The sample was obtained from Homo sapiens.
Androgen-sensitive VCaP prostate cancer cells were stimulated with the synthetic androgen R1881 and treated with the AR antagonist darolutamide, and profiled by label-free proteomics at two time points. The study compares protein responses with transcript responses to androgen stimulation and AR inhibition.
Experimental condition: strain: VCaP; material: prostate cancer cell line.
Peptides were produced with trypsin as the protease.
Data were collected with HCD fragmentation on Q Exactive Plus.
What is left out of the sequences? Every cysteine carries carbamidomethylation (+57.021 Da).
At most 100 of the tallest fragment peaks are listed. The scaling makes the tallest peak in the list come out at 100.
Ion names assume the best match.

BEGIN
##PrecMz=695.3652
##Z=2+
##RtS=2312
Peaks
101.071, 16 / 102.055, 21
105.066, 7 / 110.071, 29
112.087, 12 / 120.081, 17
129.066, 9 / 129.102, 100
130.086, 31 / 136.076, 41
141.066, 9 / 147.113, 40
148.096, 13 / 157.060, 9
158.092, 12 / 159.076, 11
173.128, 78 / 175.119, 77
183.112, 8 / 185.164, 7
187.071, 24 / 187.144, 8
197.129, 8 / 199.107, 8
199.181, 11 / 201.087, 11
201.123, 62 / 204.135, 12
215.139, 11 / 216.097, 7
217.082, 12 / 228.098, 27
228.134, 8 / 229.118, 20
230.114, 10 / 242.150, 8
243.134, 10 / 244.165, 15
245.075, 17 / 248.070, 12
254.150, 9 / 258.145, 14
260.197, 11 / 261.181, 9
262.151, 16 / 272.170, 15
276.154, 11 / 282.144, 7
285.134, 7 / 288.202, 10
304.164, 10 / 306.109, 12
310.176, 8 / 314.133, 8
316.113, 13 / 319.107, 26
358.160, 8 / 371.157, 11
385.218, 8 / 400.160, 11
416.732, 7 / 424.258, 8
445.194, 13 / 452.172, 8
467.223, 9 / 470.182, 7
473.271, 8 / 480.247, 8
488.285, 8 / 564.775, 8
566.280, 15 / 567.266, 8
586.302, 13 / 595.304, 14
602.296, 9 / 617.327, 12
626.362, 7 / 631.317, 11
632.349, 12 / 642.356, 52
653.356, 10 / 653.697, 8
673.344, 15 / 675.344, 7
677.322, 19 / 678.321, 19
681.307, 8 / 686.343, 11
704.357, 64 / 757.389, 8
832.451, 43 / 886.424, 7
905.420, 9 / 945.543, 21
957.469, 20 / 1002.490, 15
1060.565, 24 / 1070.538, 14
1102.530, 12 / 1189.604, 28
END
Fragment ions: 102.055 immonium E | 112.087 immonium R-17 | 158.092 y1-17 | 173.128 a2 | 175.119 y1 | 183.112 b2-18 | 201.123 b2 | 358.160 internal EDL | 416.732 y7^2 | 445.194 b4 | 473.271 y8^2 | 488.285 y4 | 586.302 y10-18^2 | 595.304 y10^2 | 617.327 y5 | 686.343 y6-18 | 704.357 y6 | 832.451 y7 | 945.543 y8 | 1060.565 y9 | 1189.604 y10
Best candidate: TVEDLKSEELAR, probability 98%
Modifications: none; Molecular formula: C58H100N16O23; Monoisotopic mass: 1388.7147 Da; Precursor error: +0.8 ppm; Matched intensity: 32%; Cleavages seen: 8 of 11; Taxon: Homo sapiens; Order taken from the database: T1-V2, E9-A11